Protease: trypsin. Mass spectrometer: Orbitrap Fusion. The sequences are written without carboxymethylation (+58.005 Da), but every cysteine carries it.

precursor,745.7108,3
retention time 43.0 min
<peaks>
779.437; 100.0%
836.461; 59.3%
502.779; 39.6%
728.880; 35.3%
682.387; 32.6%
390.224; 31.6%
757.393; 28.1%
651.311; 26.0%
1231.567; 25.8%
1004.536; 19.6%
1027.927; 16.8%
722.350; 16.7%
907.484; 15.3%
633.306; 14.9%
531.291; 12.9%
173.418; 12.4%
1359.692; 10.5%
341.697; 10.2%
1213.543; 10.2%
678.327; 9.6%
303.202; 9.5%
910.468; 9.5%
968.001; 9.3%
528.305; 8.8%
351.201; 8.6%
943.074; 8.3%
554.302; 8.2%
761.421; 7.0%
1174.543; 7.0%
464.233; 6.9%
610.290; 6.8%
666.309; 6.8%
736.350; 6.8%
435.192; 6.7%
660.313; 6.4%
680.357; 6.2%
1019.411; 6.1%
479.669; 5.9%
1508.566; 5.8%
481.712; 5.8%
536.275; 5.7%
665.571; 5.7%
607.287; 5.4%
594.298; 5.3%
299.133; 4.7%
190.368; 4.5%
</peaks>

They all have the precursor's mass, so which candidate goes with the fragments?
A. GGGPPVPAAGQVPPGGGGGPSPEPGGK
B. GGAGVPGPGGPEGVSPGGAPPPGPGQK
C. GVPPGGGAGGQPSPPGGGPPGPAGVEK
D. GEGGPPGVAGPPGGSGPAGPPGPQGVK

(D)
b and y ions that find a matching peak: 0 for A, 0 for B, 1 for C and 20 for D.

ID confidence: near certain, 99%
Fragment matches:
ion	m/z
y3	303.202
y5	528.305
y7	682.387
y7^2	341.697
y8	779.437
y8^2	390.224
y9	836.461
y10	907.484
y11	1004.536
y11^2	502.779
y12^2	531.291
y16	1359.692
y16^2	680.357
y17^2	728.880
y18^2	757.393
y23^2	968.001
b8	651.311
b9	722.350
b15	1174.543
b16	1231.567
y22-18^2	910.468
b8-18	633.306
b16-18	1213.543
internal PGGS	299.133
internal PPGV	351.201